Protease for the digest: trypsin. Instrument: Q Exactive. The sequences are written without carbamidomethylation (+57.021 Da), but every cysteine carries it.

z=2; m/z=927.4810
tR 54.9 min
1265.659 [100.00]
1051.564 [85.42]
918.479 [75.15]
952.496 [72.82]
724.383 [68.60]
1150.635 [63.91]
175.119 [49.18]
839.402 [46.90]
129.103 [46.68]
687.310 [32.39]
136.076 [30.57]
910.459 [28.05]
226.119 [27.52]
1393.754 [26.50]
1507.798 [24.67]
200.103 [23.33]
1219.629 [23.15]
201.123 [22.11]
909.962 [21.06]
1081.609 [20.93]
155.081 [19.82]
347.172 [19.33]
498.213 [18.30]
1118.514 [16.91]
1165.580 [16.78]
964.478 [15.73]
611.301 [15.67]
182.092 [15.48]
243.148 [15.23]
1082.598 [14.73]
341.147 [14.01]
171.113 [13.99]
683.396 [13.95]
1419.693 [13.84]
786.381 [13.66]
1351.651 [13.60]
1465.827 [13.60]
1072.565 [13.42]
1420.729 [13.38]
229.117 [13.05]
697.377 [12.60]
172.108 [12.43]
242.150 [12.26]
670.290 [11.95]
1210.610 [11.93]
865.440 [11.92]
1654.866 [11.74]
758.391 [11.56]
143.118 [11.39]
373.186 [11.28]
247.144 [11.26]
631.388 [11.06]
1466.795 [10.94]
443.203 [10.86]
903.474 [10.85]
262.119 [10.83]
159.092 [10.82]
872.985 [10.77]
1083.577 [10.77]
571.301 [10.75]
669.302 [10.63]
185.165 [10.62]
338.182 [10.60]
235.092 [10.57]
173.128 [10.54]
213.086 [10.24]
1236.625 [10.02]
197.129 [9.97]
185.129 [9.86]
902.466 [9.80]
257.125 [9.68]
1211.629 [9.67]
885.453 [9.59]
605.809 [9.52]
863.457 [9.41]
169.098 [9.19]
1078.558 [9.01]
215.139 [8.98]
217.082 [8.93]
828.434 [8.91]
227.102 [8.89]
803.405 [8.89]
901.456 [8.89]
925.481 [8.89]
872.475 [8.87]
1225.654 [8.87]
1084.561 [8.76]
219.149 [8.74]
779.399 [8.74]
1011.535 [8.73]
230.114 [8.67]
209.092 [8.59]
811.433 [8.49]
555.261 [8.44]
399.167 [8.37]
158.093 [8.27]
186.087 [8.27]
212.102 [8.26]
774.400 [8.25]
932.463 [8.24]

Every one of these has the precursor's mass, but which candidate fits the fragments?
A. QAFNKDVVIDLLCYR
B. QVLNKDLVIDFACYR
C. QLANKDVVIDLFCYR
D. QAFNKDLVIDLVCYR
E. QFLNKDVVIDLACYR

Choice A (QAFNKDVVIDLLCYR). For the b and y ions, the match counts are 18 for A, 4 for B, 5 for C, 12 for D and 5 for E.

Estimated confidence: firm, 99%
Fragment ions: 1265.659 y10, 1051.564 y8, 918.479 parent-H2O++, 952.496 y7, 724.383 y5, 1150.635 y9, 175.119 y1, 839.402 y6, 687.310 b6-NH3, 136.076 imm Y, 1393.754 y11, 1507.798 y12, 200.103 b2, 201.123 internal ID-CO, 347.172 b3, 498.213 y3, 611.301 y4, 182.092 b2-H2O, 243.148 internal NK, 786.381 b7-NH3, 229.117 internal ID, 697.377 y11++, 172.108 a2, 1654.866 y13, 443.203 b4-H2O, 262.119 internal FN, 571.301 b5-H2O, 338.182 y2, 885.453 b8-NH3, 863.457 y14++, 803.405 b7, 1225.654 b11-H2O, 158.093 y1-NH3